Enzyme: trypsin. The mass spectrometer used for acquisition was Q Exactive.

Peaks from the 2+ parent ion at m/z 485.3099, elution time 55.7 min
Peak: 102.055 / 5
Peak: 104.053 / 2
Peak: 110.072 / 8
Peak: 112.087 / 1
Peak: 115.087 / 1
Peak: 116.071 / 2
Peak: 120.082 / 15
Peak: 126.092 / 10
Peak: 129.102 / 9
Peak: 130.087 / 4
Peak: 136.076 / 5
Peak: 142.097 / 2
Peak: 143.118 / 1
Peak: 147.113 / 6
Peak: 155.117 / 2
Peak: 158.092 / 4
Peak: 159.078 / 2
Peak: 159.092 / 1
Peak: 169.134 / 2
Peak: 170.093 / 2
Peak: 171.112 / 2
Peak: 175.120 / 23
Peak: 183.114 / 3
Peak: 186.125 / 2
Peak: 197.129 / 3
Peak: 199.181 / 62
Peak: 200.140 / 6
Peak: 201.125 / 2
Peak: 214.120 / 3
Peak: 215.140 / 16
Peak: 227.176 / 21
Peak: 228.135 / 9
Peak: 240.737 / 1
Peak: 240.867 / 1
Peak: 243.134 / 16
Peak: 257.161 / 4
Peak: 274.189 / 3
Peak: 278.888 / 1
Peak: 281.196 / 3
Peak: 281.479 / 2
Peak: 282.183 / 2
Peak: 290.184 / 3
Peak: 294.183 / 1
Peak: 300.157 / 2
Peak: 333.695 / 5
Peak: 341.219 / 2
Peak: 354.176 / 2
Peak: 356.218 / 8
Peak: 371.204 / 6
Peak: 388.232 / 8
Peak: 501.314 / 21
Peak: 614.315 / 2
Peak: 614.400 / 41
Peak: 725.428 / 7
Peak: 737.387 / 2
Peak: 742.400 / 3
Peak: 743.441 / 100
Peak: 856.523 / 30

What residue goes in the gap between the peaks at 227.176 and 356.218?
Peak-to-peak difference 129.042; matches glutamate (E), residue mass 129.043.

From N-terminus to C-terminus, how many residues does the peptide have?
It contains 8 residues.

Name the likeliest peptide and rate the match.
ILEILNVR
Conf.: 99%
Other possibilities: nothing close

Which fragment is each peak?
102.055,imm(E)
112.087,imm(R-NH3)
158.092,y1-NH3
175.120,y1
186.125,NV-CO internal
199.181,a2
200.140,LN-CO internal
214.120,NV internal
215.140,LE-CO internal
227.176,b2
228.135,LN internal
243.134,LE internal
257.161,y2-NH3
274.189,y2
341.219,ILN internal
356.218,b3
371.204,y3-NH3
388.232,y3
501.314,y4
614.400,y5
725.428,y6-H2O
743.441,y6
856.523,y7

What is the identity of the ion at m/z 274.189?
Ion: y2. m/z: 274.189. Corresponds to the last 2 residues (VR), charge 1+.

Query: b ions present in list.
b2 and b3.

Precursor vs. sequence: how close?
The calculated value is m/z 485.3082, and the resulting error is +3.5 ppm.

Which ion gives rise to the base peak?
You are looking at y6 at m/z 743.441, which corresponds to the last 6 residues (EILNVR), charge 1+.